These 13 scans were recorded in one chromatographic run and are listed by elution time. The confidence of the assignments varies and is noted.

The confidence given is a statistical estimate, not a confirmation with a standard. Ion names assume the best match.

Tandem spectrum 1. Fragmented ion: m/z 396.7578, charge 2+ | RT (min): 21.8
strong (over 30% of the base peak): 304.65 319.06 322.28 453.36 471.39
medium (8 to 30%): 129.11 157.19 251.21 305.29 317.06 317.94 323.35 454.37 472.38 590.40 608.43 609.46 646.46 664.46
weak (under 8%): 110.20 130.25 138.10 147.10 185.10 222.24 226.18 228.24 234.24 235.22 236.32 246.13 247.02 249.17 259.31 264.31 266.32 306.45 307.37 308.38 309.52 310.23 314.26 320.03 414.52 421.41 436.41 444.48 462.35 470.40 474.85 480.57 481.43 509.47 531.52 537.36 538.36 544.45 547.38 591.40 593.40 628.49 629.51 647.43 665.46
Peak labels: imm(H) = 110.20, y1-H2O = 129.11, y1 = 147.10, a2 = 157.19, b2 = 185.10, y2-H2O = 228.24, y2 = 246.13, y5^2 = 304.65, b3 = 322.28, y4 = 471.39, y4 M+1 = 472.38, b5 = 547.38, y5-H2O = 590.40, y5 = 608.43, y5 M+1 = 609.46, b6-H2O = 628.49, b6 = 646.46, b6 M+1 = 647.43
Plausible peptides:
1) AIHPKVK	0.50
2) anything else	0.50

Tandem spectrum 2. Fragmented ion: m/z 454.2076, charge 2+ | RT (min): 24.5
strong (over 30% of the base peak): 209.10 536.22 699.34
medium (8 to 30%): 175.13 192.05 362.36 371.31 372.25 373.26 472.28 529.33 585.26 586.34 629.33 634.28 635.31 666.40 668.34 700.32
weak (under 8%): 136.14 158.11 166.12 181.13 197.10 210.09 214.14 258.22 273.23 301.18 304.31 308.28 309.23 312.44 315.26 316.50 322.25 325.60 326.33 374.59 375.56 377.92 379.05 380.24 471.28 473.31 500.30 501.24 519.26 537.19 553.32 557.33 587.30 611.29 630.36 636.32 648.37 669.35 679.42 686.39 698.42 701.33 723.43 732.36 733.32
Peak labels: imm(Y) = 136.14, y1-NH3 = 158.11, y1 = 175.13, a2 = 181.13, b2-NH3 = 192.05, b2 = 209.10, b3 = 372.25, b4 = 471.28, y4-NH3 = 519.26, y4 = 536.22, y4 M+1 = 537.19, y5 = 699.34, y5 M+1 = 700.32, b6 = 733.32
Plausible peptides:
1) AHYVM[Oxidation]DR	0.80
2) anything else	0.20

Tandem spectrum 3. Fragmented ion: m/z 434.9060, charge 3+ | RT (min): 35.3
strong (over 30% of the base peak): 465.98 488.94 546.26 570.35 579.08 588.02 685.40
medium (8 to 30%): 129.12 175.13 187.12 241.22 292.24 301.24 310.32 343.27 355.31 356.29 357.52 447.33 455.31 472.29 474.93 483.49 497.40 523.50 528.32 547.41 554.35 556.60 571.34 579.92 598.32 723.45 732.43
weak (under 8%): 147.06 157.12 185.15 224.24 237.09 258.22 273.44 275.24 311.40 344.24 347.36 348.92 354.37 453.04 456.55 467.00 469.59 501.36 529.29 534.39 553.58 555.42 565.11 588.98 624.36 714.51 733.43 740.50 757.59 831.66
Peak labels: -
Plausible peptides: no peptide assigned

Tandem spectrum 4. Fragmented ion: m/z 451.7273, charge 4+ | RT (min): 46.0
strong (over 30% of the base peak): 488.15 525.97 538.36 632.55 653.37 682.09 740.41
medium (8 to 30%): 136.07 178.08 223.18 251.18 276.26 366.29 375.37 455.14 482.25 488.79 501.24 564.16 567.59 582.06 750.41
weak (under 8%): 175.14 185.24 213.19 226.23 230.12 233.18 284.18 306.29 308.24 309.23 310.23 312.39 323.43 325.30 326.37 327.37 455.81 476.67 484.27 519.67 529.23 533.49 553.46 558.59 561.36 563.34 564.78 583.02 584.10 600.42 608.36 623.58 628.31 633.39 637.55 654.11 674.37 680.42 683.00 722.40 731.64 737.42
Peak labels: -
Plausible peptides: unassigned

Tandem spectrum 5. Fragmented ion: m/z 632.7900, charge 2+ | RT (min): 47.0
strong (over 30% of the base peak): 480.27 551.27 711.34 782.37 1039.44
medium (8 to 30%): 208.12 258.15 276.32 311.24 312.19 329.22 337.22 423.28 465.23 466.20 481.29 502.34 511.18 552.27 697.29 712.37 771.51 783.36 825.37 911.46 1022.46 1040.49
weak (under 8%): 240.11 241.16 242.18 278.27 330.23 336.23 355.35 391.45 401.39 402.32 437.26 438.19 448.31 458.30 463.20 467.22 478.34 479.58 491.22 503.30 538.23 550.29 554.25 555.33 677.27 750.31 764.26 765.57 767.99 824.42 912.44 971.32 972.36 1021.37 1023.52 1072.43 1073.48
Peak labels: b2-H2O = 208.12, y2-H2O = 258.15, y2 or y5^2 = 276.32, b3-H2O = 336.23, b3-NH3 = 337.22, y3 = 423.28, y4-NH3 = 463.20, b4-H2O = 465.23, b4-NH3 = 466.20, b4-NH3 M+1 = 467.22, y4 = 480.27, y4 M+1 = 481.29, y5 = 551.27, y5 M+1 = 552.27, b5 = 554.25, b6-NH3 = 697.29, y6 = 711.34, y6 M+1 = 712.37, y7 = 782.37, y7 M+1 = 783.36, b8-H2O = 824.42, b8-NH3 = 825.37, y8 = 911.46, y8 M+1 = 912.44, b9-H2O = 971.32, b9-NH3 = 972.36, y9-H2O = 1021.37, y9-NH3 = 1022.46, y9-NH3 M+1 = 1023.52, y9 = 1039.44, y9 M+1 = 1040.49, b10-H2O = 1072.43
Plausible peptides:
1) QPQEAC[Carbamidomethyl]AGFTR	0.99
Modified residues: carbamidomethylation on C6; Calculated monoisotopic mass: 1263.5666 Da; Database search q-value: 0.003

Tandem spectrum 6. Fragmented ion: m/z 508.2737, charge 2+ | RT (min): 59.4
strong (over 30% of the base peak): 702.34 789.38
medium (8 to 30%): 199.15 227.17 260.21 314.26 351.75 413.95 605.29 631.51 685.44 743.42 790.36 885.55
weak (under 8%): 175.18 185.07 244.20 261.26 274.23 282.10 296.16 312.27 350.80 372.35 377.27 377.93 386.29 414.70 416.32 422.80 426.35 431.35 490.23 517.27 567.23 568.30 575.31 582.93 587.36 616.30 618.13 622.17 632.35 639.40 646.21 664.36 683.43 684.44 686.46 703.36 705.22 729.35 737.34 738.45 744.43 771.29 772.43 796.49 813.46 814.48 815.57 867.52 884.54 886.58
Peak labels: y1 = 175.18, a2 = 199.15, b2 = 227.17, y2 = 274.23, b3-H2O = 296.16, b3 = 314.26, y6^2 = 351.75, y4 = 490.23, y5-H2O = 587.36, y5 = 605.29, y6 = 702.34, y6 M+1 = 703.36, y7 = 789.38, y7 M+1 = 790.36, a8 = 813.46, y8-H2O = 884.54
Plausible peptides:
1) LISPDSEVR	0.95
Modified residues: none; Calculated monoisotopic mass: 1014.5346 Da; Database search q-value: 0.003

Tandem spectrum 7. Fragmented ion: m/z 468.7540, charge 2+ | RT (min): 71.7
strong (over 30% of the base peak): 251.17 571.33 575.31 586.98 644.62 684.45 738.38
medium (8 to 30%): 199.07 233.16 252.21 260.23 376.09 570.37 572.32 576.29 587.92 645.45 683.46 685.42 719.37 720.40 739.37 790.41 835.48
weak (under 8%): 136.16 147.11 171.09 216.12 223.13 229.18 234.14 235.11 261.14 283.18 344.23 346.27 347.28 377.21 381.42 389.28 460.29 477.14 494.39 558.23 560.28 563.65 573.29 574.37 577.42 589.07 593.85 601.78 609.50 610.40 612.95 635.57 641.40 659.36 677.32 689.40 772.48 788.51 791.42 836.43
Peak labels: imm(Y) = 136.16, y1 = 147.11, a2 = 171.09, b2 = 199.07, y2 = 260.23, b3-H2O = 344.23, b4 = 477.14, b5-H2O = 560.28, y5 = 575.31, y5 M+1 = 576.29, b6-H2O = 659.36, b6 = 677.32, y6 = 738.38, y6 M+1 = 739.37, b7 = 790.41, b7 M+1 = 791.42, y7 = 835.48, y7 M+1 = 836.43
Plausible peptides:
1) TPYDTVLK	0.95
Modified residues: none; Calculated monoisotopic mass: 935.4964 Da; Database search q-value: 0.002

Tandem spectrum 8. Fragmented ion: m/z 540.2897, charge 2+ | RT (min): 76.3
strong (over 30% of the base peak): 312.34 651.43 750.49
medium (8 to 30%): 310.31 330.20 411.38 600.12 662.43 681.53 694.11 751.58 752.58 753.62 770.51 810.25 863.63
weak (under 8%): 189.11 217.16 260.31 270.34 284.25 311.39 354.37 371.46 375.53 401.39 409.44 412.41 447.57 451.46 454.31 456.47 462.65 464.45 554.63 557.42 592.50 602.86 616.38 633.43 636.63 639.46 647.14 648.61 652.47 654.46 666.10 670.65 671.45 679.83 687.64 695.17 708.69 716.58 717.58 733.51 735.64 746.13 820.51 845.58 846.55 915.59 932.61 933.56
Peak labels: a2 = 189.11, b2 = 217.16, y2 = 310.31, b3-H2O = 312.34, b3 = 330.20, y3 = 409.44, b4-H2O = 411.38, b4-H2O M+1 = 412.41, b5 = 557.42, y5-H2O = 633.43, y5 = 651.43, y5 M+1 = 652.47, b6-NH3 = 654.46, b6 = 671.45, y6-NH3 = 733.51, y6 = 750.49, y6 M+1 = 751.58, b7-H2O = 752.58, b7 = 770.51, y7-H2O = 845.58, y7 = 863.63, b8-H2O = 915.59, b8 = 933.56
Plausible peptides:
1) DTIVQNVYK	0.95
Modified residues: none; Calculated monoisotopic mass: 1078.5659 Da; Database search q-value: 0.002

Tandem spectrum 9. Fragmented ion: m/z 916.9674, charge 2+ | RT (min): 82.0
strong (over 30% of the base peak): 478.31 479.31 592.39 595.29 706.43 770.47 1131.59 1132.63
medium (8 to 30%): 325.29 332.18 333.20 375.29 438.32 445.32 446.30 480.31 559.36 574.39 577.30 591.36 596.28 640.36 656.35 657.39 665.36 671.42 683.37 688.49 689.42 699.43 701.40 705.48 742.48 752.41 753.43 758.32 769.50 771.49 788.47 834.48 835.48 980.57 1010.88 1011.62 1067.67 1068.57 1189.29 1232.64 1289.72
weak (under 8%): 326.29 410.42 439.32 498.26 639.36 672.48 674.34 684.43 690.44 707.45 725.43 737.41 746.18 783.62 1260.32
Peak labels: -
Plausible peptides: none found

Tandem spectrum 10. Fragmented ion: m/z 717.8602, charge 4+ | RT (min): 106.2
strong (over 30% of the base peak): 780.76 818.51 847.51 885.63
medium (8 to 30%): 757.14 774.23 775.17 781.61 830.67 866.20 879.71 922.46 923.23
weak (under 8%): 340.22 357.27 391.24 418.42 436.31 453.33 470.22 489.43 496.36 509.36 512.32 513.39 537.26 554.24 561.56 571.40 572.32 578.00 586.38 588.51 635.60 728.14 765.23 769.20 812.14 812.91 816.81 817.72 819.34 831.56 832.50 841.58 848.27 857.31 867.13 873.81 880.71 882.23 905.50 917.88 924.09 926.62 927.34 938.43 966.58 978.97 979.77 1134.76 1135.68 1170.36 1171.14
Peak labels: y19^3 or b8-H2O = 757.14, y12^2 or b20-H2O^3 = 774.23, y20^3 = 780.76, y21^3 = 818.51, y13^2 = 830.67, y22^3 = 847.51, y14^2 = 866.20, y15^2 = 922.46, b17^2 = 926.62, y16^2 = 978.97, y19^2 = 1134.76
Plausible peptides:
1) TNNSIASSHILALNYDHWHYSVVAR	0.98
Modified residues: none; Calculated monoisotopic mass: 2867.4103 Da; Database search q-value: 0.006

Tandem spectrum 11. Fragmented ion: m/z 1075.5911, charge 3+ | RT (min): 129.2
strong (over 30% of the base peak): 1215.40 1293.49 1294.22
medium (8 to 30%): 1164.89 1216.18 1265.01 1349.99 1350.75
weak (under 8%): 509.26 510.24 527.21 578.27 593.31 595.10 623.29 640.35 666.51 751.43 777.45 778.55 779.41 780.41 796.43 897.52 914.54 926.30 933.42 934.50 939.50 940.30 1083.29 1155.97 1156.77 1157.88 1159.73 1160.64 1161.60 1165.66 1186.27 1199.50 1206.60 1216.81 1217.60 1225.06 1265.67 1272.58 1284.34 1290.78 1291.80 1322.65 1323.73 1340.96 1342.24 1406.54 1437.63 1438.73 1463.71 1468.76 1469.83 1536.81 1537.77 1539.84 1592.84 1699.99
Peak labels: -
Plausible peptides: unassigned

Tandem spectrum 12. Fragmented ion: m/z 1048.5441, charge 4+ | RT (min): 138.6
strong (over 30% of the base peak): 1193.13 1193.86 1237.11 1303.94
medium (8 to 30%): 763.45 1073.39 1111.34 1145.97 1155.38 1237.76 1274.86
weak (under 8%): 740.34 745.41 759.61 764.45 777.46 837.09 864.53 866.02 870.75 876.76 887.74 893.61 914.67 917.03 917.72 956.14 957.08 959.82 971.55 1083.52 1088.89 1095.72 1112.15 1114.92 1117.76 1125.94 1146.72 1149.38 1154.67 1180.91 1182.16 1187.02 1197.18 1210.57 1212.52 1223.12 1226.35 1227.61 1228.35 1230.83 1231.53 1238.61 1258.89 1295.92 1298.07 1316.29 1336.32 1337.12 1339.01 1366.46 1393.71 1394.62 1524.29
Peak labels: -
Plausible peptides: unknown

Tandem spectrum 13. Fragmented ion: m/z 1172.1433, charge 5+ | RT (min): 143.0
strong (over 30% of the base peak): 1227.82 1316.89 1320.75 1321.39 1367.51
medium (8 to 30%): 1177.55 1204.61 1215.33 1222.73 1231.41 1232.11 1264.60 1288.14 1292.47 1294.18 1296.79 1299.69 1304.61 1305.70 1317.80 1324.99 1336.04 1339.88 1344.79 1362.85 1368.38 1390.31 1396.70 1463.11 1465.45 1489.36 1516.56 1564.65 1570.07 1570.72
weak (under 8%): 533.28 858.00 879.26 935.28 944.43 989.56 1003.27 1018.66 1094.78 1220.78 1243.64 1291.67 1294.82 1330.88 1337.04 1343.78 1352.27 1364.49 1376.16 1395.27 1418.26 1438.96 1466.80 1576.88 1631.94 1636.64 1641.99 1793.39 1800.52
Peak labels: -
Plausible peptides: unknown

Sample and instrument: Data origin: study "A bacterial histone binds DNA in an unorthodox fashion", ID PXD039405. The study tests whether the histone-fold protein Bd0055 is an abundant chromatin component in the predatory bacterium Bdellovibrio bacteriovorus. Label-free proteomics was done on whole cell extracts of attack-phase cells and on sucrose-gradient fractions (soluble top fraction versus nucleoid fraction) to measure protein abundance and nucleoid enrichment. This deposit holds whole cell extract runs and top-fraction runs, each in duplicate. Conditions of this sample: organism: Bdellovibrio bacteriovorus; material: cells; extract: sucrose gradient top fraction (soluble cytosolic proteins); method: LTQ Orbitrap Velos, CID, 120 min stepped gradient. Protease used: trypsin. The fragments were produced by CID. The fragment scans are low resolution (about ±0.5 m/z).